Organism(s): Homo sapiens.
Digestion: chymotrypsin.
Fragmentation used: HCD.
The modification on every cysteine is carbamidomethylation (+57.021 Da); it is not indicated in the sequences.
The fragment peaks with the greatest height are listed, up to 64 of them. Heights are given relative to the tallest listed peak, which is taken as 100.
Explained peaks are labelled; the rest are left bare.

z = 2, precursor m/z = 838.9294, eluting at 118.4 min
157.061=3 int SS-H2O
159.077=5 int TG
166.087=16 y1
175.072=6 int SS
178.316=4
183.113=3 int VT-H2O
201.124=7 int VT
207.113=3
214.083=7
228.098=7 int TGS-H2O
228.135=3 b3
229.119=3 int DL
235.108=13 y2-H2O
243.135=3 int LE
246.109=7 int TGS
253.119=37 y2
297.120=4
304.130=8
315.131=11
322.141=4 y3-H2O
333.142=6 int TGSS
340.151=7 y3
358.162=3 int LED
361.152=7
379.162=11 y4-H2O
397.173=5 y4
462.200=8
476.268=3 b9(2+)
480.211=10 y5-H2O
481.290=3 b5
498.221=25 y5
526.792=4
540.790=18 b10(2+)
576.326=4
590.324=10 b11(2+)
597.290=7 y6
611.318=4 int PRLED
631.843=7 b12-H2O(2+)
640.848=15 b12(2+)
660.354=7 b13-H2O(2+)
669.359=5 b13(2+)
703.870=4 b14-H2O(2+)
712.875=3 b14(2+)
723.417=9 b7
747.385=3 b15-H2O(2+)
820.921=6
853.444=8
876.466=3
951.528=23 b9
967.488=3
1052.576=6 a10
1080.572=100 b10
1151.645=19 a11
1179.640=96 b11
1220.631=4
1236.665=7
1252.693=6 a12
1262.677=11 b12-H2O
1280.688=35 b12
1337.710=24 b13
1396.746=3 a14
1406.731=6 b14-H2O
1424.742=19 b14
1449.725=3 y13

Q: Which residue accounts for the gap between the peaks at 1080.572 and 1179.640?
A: For a gap of 99.068, the match is valine (V), with residue mass 99.068.

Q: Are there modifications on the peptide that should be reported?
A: Nope.

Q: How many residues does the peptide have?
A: A total of 16 residues.

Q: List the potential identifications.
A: GGLPRLEDLEVTGSSF
Estimated confidence: very strong

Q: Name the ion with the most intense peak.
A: What appears at m/z 1080.572 is b10, namely the first 10 residues (GGLPRLEDLE), charge 1+.

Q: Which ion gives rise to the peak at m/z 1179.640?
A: Assignment for m/z 1179.640: b11, i.e. the first 11 residues (GGLPRLEDLEV), charge 1+.

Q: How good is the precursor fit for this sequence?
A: The calculated m/z comes out at 838.9281, for an error of +1.5 ppm.